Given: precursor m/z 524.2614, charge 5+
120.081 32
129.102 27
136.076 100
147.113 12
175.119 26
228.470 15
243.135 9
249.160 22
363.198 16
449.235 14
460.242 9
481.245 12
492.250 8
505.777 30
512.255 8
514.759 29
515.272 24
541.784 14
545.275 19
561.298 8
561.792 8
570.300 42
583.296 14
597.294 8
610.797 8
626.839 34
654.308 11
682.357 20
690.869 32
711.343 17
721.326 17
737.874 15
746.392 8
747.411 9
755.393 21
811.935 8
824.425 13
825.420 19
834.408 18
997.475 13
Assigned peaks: 175.119 (y1); 363.198 (y3); 597.294 (y5); 711.343 (y6); 824.425 (y7); 481.245 (y8++); 545.275 (y10++); 610.797 (y11++); 654.308 (y12++); 512.255 (b5); 583.296 (b6); 825.420 (b8); 541.784 (b10++); 136.076 (immonium Y)
Top candidate: NRPGSALEKEVESMGAHLNAYSTR - very strong, 99%
Modifications: none
Chemical formula: C109H177N35O38S
Theoretical neutral mass: 2616.2714 Da
Error: -0.3 ppm
Matched intensity: 37%
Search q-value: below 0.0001
Source protein: Cytochrome b-c1 complex subunit 1, mitochondrial (UQCRC1, P31930)
Organism: Homo sapiens
Residues whose order the peaks leave open: N1-S5, L7-E8, K9-E10, V11-E12, G15-A16, A20-Y21, S22-T23

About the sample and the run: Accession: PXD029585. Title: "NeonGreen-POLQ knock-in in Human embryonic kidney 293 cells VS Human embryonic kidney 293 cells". Taxon: Homo sapiens. Proteolysis: trypsin. How were the spectra acquired? On Orbitrap Exploris 480, using HCD.